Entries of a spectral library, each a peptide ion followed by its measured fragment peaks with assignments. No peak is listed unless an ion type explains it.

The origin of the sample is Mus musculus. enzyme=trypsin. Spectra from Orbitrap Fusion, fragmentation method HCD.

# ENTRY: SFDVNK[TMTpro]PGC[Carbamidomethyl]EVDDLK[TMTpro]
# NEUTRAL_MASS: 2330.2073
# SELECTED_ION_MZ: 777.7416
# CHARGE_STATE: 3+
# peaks
{120.08, 219} "F immonium"; {155.08, 75} "int(PG)"; {187.11, 300} "int(DV-CO)"; {207.11, 862} "a2+"; {215.10, 141} "int(DV)"; {218.06, 64} "int(GC[Carbamidomethyl])"; {235.11, 457} "b2+"; {263.10, 145} "int(FD)"; {290.08, 113} "int(C[Carbamidomethyl]E)"; {305.22, 882} "tag ion"
{315.11, 299} "int(PGC[Carbamidomethyl])"; {347.10, 63} "int(GC[Carbamidomethyl]E)"; {350.14, 1000} "b3+"; {389.15, 60} "int(C[Carbamidomethyl]EV)"; {421.21, 85} "a4+"; {444.16, 389} "int(PGC[Carbamidomethyl]E)"; {449.20, 59} "b4+"; {451.32, 958} "y1+"; {498.28, 69} "b6++"; {519.36, 97} "int(NK[TMTpro]-CO)"
{543.22, 152} "int(PGC[Carbamidomethyl]EV)"; {547.35, 677} "int(NK[TMTpro])"; {564.41, 642} "y2+"; {646.42, 165} "int(VNK[TMTpro])"; {658.25, 122} "int(PGC[Carbamidomethyl]EVD)"; {668.84, 254} "y9++"; {679.43, 559} "y3+"; {761.45, 222} "int(DVNK[TMTpro])"; {794.46, 763} "y4+"; {884.99, 150} "y10++"
{893.53, 335} "y5+"; {942.02, 138} "y11++"; {967.56, 135} "a6+"; {995.55, 476} "b6+"; {1004.56, 59} "y6-H2O+"; {1022.57, 189} "y6+"; {1239.62, 122} "y8+"; {1318.66, 62} "y9-H2O+"; {1336.68, 588} "y9+"
$$$$
Estimated probability: 99%

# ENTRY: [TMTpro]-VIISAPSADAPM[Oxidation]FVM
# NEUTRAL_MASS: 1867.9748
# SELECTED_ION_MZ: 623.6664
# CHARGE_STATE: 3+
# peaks
{104.05, 44} "M immonium"; {120.08, 529} "F immonium"; {150.06, 119} "y1+"; {167.08, 99} "int(PS-H2O)"; {185.09, 43} "int(PS)"; {219.15, 115} "int(FV-CO)"; {238.12, 87} "int(SAP-H2O)"; {245.10, 449} "int(PM[Oxidation])"; {247.14, 42} "int(FV)"; {249.13, 106} "y2+"
{256.13, 43} "int(SAP)"; {305.22, 85} "tag ion"; {371.16, 194} "int(PSAD)"; {376.29, 157} "a1+"; {392.16, 204} "int(PM[Oxidation]F)"; {404.28, 822} "b1+"; {431.16, 47} "int(DAPM[Oxidation])"; {442.19, 283} "int(PSADA)"; {489.37, 68} "a2+"; {491.23, 87} "int(PM[Oxidation]FV)"
{517.37, 1000} "b2+"; {630.45, 452} "b3+"; {640.28, 76} "y5+"; {699.47, 516} "b4-H2O+"; {717.48, 438} "b4+"; {770.51, 281} "b5-H2O+"; {788.52, 406} "b5+"; {1229.70, 83} "b10+"
$$$$
Estimated probability: 90%
Other candidates: [TMTpro]-VIISAPSADAP[Oxidation]MFVM (5%)